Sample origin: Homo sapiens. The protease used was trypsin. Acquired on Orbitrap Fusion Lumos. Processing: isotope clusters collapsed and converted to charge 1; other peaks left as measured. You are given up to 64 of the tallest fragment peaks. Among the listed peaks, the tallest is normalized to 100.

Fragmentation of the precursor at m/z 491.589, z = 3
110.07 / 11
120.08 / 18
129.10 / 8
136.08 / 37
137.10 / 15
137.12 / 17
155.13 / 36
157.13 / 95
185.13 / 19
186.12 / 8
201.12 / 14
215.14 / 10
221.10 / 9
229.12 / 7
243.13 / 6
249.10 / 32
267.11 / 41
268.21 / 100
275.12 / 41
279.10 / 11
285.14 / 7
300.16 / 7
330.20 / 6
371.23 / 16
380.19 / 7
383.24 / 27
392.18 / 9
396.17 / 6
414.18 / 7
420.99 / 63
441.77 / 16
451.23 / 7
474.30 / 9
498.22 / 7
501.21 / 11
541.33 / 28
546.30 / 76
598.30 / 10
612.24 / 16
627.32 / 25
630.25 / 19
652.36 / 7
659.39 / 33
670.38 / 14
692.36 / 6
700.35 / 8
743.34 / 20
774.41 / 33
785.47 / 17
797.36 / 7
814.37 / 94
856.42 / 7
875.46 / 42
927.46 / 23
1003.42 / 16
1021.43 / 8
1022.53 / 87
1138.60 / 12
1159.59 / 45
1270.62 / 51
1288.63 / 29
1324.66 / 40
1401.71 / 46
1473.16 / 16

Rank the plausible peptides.
ALEHFTDLYDIK(+8)
How sure: 99%

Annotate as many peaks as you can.
Imm-H	110.07
Imm-F	120.08
Imm-Y	136.08
y1-H2O	137.12
y1	155.13
a2	157.13
b2	185.13
internal DL-CO	201.12
internal LE-CO	215.14
internal DL	229.12
internal LE	243.13
internal EH-H2O	249.10
internal EH	267.11
y2	268.21
internal YD	279.10
internal HF	285.14
y5^2+	330.20
internal LEH	380.19
y3	383.24
internal DLY	392.18
internal EHF-H2O	396.17
internal EHF	414.18
b4	451.23
internal HFTD	501.21
y4	546.30
b5	598.30
y5	659.39
y11-H2O^2+	692.36
y6	774.41
b7	814.37
y7	875.46
b8	927.46
y8	1022.53
y9	1159.59
y10-H2O	1270.62
y10	1288.63
y11	1401.71

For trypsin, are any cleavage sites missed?
Zero missed sites.

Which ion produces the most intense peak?
Ion y2 is the peak at m/z 268.21: the last 2 residues (IK), charge 1+.

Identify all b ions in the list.
b2, b4, b5, b7 and b8.

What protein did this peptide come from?
Clathrin heavy chain 1 (CLTC, Q00610), residues 626 to 637.